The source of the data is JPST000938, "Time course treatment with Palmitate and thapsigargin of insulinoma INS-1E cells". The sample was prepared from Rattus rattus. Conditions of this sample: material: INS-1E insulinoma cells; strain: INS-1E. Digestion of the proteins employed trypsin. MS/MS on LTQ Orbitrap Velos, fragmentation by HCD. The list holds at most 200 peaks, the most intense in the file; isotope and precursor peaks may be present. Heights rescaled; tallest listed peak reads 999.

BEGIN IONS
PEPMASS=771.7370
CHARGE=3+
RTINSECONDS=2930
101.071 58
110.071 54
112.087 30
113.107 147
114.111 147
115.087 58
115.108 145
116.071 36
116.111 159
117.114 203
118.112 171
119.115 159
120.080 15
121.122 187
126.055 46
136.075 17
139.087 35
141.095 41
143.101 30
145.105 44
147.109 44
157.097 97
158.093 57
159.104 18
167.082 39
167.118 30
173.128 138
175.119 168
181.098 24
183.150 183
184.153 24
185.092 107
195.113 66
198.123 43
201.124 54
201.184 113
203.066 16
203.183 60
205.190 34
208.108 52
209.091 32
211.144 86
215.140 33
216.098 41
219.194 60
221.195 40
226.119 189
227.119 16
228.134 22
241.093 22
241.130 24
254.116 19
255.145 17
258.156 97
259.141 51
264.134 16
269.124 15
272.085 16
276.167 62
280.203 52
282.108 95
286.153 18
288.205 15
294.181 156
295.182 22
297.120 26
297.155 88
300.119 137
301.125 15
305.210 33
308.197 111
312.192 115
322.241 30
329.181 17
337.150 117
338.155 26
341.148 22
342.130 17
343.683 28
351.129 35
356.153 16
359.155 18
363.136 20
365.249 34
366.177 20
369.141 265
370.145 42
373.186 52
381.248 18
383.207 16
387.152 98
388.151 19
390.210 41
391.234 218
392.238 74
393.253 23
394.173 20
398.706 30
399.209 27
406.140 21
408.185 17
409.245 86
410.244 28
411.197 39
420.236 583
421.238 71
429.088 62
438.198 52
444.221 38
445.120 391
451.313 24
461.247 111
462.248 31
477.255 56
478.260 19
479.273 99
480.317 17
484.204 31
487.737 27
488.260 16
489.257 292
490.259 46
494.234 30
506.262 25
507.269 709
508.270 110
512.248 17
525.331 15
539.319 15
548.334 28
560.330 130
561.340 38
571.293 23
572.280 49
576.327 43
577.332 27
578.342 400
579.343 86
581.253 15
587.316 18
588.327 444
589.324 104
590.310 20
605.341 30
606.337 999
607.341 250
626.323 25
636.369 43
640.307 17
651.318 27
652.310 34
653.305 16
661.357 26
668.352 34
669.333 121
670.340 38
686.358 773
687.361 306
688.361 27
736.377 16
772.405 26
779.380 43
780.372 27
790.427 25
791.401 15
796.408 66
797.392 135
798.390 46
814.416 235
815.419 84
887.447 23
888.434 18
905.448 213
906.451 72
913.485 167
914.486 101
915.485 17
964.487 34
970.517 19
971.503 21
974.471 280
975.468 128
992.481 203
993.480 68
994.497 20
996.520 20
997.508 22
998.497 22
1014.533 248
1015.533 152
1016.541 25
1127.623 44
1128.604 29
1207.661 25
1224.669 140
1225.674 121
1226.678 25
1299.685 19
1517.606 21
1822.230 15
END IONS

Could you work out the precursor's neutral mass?
A neutral mass of 2312.189 Da follows from (m/z − 1.00728) × 3.

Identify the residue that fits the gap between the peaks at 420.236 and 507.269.
The distance between the peaks is 87.033, which fits the residue mass of serine (S), 87.032.

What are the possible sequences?
[iTRAQ8plex]-DSVPSDSPPITVQPQANTR
Confidence: very strong, 99%

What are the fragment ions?
175.12 y1 +R
276.17 y2 +T
390.21 y3 +N
461.25 y4 +A
686.36 y6 +PQ
343.68 y6++
814.42 y7 +Q
913.49 y8 +V
1014.53 y9 +T
1127.62 y10 +I
1224.67 y11 +P
661.36 y12++ +P
420.24 b1 +[iTRAQ8plex]-D
507.27 b2 +S
606.34 b3 +V
790.43 b5 +PS
905.45 b6 +D
992.48 b7 +S
1299.69 b10 +PPI
158.09 y1-NH3
258.16 y2-H2O
259.14 y2-NH3
373.19 y3-NH3
444.22 y4-NH3
571.29 y5-H2O
572.28 y5-NH3
286.15 y5-H2O++
668.35 y6-H2O
669.33 y6-NH3
796.41 y7-H2O
797.39 y7-NH3
398.71 y7-H2O++
996.52 y9-H2O
997.51 y9-NH3
1207.66 y11-NH3
489.26 b2-H2O
588.33 b3-H2O
887.45 b6-H2O
974.47 b7-H2O
479.27 a2
578.34 a3
964.49 a7
157.10 internal PS-CO
167.08 internal PS-H2O
167.12 internal PP-CO
173.13 internal TV-CO
183.15 internal PI-CO
185.09 internal PS
195.11 internal PP
198.12 internal QP-CO
201.12 internal TV
203.07 internal SD
211.14 internal PI
215.14 internal IT
216.10 internal NT
226.12 internal QP
228.13 internal VQ
282.11 internal PSD-H2O
294.18 internal PIT-H2O
297.16 internal PQA
300.12 internal PSD
308.20 internal PPI
312.19 internal PIT
329.18 internal TVQ
387.15 internal PSDS
409.25 internal PPIT
411.20 internal PQAN
484.20 internal PSDSP
512.25 internal PQANT
539.32 internal PITVQ
581.25 internal PSDSPP
636.37 internal PPITVQ
101.07 Q immonium
112.09 R-NH3 immonium
305.21 intact tag
113.11 tag reporter
114.11 tag reporter
115.11 tag reporter
116.11 tag reporter
117.11 tag reporter
118.11 tag reporter
119.12 tag reporter
121.12 tag reporter
184.15 internal PI-CO iso1
227.12 internal QP iso1
295.18 internal PIT-H2O iso1
301.13 internal PSD iso1
388.15 internal PSDS iso1
399.21 y7-H2O++ iso1
410.24 internal PPIT iso1
421.24 b1 iso1
462.25 y4 iso1
490.26 b2-H2O iso1
508.27 b2 iso1
579.34 a3 iso1
589.32 b3-H2O iso1
607.34 b3 iso1
670.34 y6-NH3 iso1
687.36 y6 iso1
688.36 y6 iso2
798.39 y7-NH3 iso1
815.42 y7 iso1
906.45 b6 iso1
914.49 y8 iso1
915.49 y8 iso2
975.47 b7-H2O iso1
993.48 b7 iso1
994.50 b7 iso2
998.50 y9-NH3 iso1
1015.53 y9 iso1
1016.54 y9 iso2
1225.67 y11 iso1
1226.68 y11 iso2